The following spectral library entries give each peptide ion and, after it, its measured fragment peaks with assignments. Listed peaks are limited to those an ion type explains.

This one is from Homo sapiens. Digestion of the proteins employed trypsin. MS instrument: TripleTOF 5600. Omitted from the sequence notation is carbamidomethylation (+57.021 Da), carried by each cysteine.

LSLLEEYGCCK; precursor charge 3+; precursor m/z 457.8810
86.10 / 223 "imm(L/I)", 102.06 / 192 "imm(E)", 129.10 / 71 "y1-H2O", 136.08 / 536 "imm(Y)",
201.13 / 113 "b2", 243.13 / 158 "int(LE)", 259.09 / 58 "int(EE)", 296.19 / 124 "b3-H2O",
307.15 / 93 "y2", 314.21 / 86 "b3", 344.13 / 113 "y5^2", 467.17 / 214 "y3",
485.26 / 65 "int(LLEE)", 524.20 / 999 "y4", 556.34 / 235 "b5", 667.36 / 72 "b6-H2O",
685.39 / 92 "b6", 687.26 / 435 "y5", 816.30 / 128 "y6"
How sure: firm, 99%

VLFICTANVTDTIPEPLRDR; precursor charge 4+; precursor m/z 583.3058
86.09 / 717 "imm(L/I)", 120.08 / 999 "imm(F)", 175.12 / 220 "y1", 185.16 / 528 "a2",
213.16 / 576 "b2", 318.13 / 383 "int(TDT)", 441.74 / 524 "y7^2", 548.81 / 959 "y9^2",
606.32 / 879 "y10^2", 639.37 / 440 "y5-NH3", 656.40 / 271 "y5", 656.84 / 247 "y11^2",
706.37 / 297 "y12^2", 763.41 / 546 "y13^2", 840.45 / 225 "y15-H2O^2", 864.48 / 299 "y7-H2O",
882.48 / 610 "y7", 920.96 / 309 "y16-NH3^2", 929.45 / 260 "y16^2"
How sure: firm, 99%

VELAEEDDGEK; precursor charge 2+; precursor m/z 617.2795
86.10 / 148 "imm(L/I)", 129.10 / 206 "y1-H2O", 147.11 / 243 "y1", 201.12 / 682 "a2",
229.12 / 589 "b2", 333.18 / 235 "y3", 342.21 / 175 "b3", 563.24 / 261 "y5",
608.29 / 117 "p-H2O^2", 692.27 / 322 "y6", 821.32 / 589 "y7", 892.37 / 944 "y8",
987.44 / 58 "y9-H2O", 1005.44 / 999 "y9", 1117.47 / 117 "y10-NH3", 1134.48 / 211 "y10"
How sure: firm, 99%

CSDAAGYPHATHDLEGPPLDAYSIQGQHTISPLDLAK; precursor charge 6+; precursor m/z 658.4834
86.10 / 692 "imm(L/I)", 133.04 / 336 "a1", 136.07 / 999 "imm(Y)", 218.15 / 286 "y2",
220.07 / 241 "a2", 235.11 / 228 "int(AY)", 248.07 / 332 "b2", 326.17 / 803 "int(PLD)",
331.24 / 272 "y3", 363.10 / 370 "b3", 423.23 / 642 "int(PPLD)", 434.14 / 230 "b4",
505.18 / 211 "b5", 561.56 / 310 "b16^3", 593.92 / 380 "b17^3", 640.36 / 206 "y12^2",
656.40 / 423 "y6", 695.86 / 235 "y13-NH3^2", 702.31 / 195 "b20^3", 704.38 / 308 "y13^2",
743.42 / 376 "y7", 752.40 / 196 "y14-NH3^2", 760.92 / 262 "y14^2", 804.45 / 663 "y15^2",
832.84 / 228 "b16-H2O^2", 841.85 / 241 "b16^2", 885.97 / 228 "y16^2", 957.57 / 241 "y9",
1094.62 / 285 "y10"
How sure: firm, 99%

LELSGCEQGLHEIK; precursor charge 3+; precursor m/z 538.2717
86.10 / 337 "imm(L/I)", 133.04 / 88 "imm(C(cam))", 201.12 / 77 "int(LS)", 215.14 / 999 "a2",
243.13 / 607 "b2", 260.20 / 138 "y2", 371.23 / 94 "y3-H2O", 380.19 / 81 "int(LHE)",
389.24 / 103 "y3", 526.29 / 105 "y4", 548.27 / 76 "y9-H2O^2", 585.78 / 110 "y10^2",
629.30 / 259 "y11^2", 676.84 / 87 "y12-H2O^2", 685.84 / 911 "y12^2", 696.40 / 170 "y6",
741.36 / 112 "y13-H2O^2", 750.35 / 137 "y13^2", 807.44 / 82 "y7-NH3", 824.48 / 131 "y7",
953.51 / 143 "y8", 1170.57 / 156 "y10", 1257.60 / 160 "y11"
How sure: firm, 99%

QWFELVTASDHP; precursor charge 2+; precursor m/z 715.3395
110.07 / 799 "imm(H)", 120.08 / 530 "imm(F)", 253.13 / 378 "y2", 287.15 / 999 "a2",
297.13 / 421 "b2-H2O", 315.15 / 608 "b2", 390.20 / 410 "int(FEL)", 444.21 / 384 "b3-H2O",
445.19 / 530 "b3-NH3", 526.22 / 336 "y5", 573.25 / 679 "b4-H2O", 574.23 / 567 "b4-NH3",
609.27 / 337 "y6-H2O", 627.27 / 452 "y6", 686.33 / 617 "b5-H2O", 706.84 / 410 "p-NH3^2",
726.34 / 496 "y7", 839.43 / 750 "y8", 968.49 / 754 "y9", 1115.52 / 846 "y10",
1160.55 / 452 "b10-NH3", 1301.63 / 356 "y11"
How sure: firm, 99%